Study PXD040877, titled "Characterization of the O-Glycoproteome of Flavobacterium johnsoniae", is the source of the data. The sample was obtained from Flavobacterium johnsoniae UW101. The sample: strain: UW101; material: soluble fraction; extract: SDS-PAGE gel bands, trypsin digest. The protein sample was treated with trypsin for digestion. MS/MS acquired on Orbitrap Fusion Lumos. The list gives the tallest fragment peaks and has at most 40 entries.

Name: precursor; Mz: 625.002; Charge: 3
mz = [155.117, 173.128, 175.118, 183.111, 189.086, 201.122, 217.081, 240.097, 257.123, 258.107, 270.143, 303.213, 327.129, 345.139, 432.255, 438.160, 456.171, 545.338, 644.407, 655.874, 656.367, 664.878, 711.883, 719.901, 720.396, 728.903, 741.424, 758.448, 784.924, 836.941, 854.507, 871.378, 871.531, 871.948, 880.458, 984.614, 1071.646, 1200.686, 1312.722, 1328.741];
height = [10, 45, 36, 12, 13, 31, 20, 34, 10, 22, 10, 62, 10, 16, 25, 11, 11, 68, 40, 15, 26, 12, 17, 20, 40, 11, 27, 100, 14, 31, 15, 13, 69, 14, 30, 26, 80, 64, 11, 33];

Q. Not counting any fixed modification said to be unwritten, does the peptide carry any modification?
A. No.

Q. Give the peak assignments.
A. 175.118 y1 | 303.213 y2 | 432.255 y3 | 545.338 y4 | 644.407 y5 | 758.448 y6 | 871.531 y7 | 984.614 y8 | 1071.646 y9 | 1200.686 y10 | 1328.741 y11 | 664.878 y11^2+ | 728.903 y12^2+ | 836.941 y14^2+ | 880.458 y15^2+ | 201.122 b2 | 741.424 y6-NH3 | 854.507 y7-NH3 | 655.874 y11-H2O^2+ | 656.367 y11-NH3^2+ | 719.901 y12-H2O^2+ | 720.396 y12-NH3^2+ | 871.948 y15-NH3^2+ | 183.111 b2-H2O | 270.143 b3-H2O | 871.378 b8-H2O | 173.128 a2 | 189.086 SE-CO internal | 217.081 SE internal | 240.097 EQ-H2O internal | 257.123 QQ internal | 258.107 EQ internal | 327.129 SEQ-H2O internal | 345.139 SEQ internal

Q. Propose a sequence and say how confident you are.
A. LSSEQQESLLNVLEKR
Probability correct: 99%
Lower-ranked matches: none close